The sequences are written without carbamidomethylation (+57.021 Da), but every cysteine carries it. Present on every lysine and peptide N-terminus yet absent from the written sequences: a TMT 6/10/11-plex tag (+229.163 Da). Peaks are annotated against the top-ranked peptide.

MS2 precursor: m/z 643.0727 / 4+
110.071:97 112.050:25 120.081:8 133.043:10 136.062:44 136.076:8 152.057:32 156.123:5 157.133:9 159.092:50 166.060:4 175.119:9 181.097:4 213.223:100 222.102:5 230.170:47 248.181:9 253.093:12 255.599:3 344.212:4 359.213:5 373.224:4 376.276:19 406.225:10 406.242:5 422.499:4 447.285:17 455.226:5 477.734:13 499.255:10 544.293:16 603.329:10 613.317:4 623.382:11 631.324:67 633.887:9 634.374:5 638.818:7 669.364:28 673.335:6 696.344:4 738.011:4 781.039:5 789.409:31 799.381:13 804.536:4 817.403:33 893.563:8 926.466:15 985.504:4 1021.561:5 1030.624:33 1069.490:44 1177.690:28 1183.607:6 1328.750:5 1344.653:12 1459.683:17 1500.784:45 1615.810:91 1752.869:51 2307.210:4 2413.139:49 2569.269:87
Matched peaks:
y1+ +K: 376.276
y3+ +CK: 893.563
y3++: 447.285
y4+ +H: 1030.624
y4+++: 344.212
y5+ +F: 1177.690
y6++ +C: 669.364
y7+ +Y: 1500.784
y8+ +D: 1615.810
y9+ +H: 1752.869
b1+ +E: 359.213
b3+ +GQ: 544.293
b4+ +S: 631.324
b5+ +W: 817.403
b6++ +H: 477.734
b7+ +D: 1069.490
b4-H2O+: 613.317
a4+: 603.329
a5+: 789.409
precursor-NH3++++: 638.818
precursor+: 2569.269
int. HD: 253.093
imm. H: 110.071
imm. F: 120.081
imm. C(cam): 133.043
imm. Y: 136.076
imm. W: 159.092
cleaved tag: 230.170
Possible peptides:
* EGQSWHDYCFHCKK (confidence 99%)
Chemical formula: C106[13C]12H172N27[15N]3O30S2; Monoisotopic mass: 2568.2611 Da; Cleavages seen: 11 of 13; Precursor neutral mass: 2568.262 Da; Termini: one end was not made by the enzyme; Stretches of unproven order: G2-Q3, C12-K13

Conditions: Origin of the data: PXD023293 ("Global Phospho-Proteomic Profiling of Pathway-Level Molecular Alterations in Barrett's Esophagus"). Species sampled: Homo sapiens. Conditions of this sample: material: esophageal biopsy; multiplexed: Barrett's esophagus, paired adjacent normal and non-Barrett's control biopsies. The peptides result from digestion with trypsin. Instrument for these spectra: Q Exactive HF-X. Processing: isotope clusters collapsed and converted to charge 1; other peaks left as measured.